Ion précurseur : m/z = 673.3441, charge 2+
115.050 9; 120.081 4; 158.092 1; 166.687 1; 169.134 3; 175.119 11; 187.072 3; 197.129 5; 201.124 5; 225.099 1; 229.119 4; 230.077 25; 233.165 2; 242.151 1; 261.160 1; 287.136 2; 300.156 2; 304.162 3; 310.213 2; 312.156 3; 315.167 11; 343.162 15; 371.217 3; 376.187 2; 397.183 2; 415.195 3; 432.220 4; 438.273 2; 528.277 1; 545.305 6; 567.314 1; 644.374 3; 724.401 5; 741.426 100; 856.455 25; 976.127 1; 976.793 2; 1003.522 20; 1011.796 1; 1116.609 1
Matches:
#1 (carb)-ADLFDPVIQER	near certain, 99%
Mods: carbamylation on the N-terminus; Molecular formula: C59H92N16O20; Calculated monoisotopic mass: 1344.6674 Da; Precursor error: +4.7 ppm; Explained intensity: 96%; From protein: Creatine kinase U-type, mitochondrial (CKMT1A, P12532); Order not shown by the fragments: none
Labelled peaks:
115.050 9 "b1"; 120.081 4 "Imm-F"; 158.092 1 "y1-NH3"; 166.687 1 "unassigned"; 169.134 3 "int PV-CO"; 175.119 11 "y1"; 187.072 3 "unassigned"; 197.129 5 "int PV"; 201.124 5 "int DL-CO"; 225.099 1 "unassigned"; 229.119 4 "int DL"; 230.077 25 "b2"; 233.165 2 "int LF-CO"; 242.151 1 "int IQ"; 261.160 1 "int LF"; 287.136 2 "y2-NH3"; 300.156 2 "unassigned"; 304.162 3 "y2"; 310.213 2 "int PVI"; 312.156 3 "int DPV"; 315.167 11 "a3"; 343.162 15 "b3"; 371.217 3 "y6²⁺"; 376.187 2 "int DLF"; 397.183 2 "unassigned"; 415.195 3 "y3-NH3"; 432.220 4 "y3"; 438.273 2 "int PVIQ"; 528.277 1 "y4-NH3"; 545.305 6 "y4"; 567.314 1 "int PVIQE"; 644.374 3 "y5"; 724.401 5 "y6-NH3"; 741.426 100 "y6"; 856.455 25 "y7"; 976.127 1 "unassigned"; 976.793 2 "unassigned"; 1003.522 20 "y8"; 1011.796 1 "unassigned"; 1116.609 1 "y9"

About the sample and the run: Species sampled: Homo sapiens. Sample details: clinical group: histologically normal; time: adult; material: esophagus; extract: basic reversed-phase peptide fractionation; method: basic reversed-phase fractionation, LTQ Orbitrap Velos; fraction: 03. Fragmentation was done with HCD.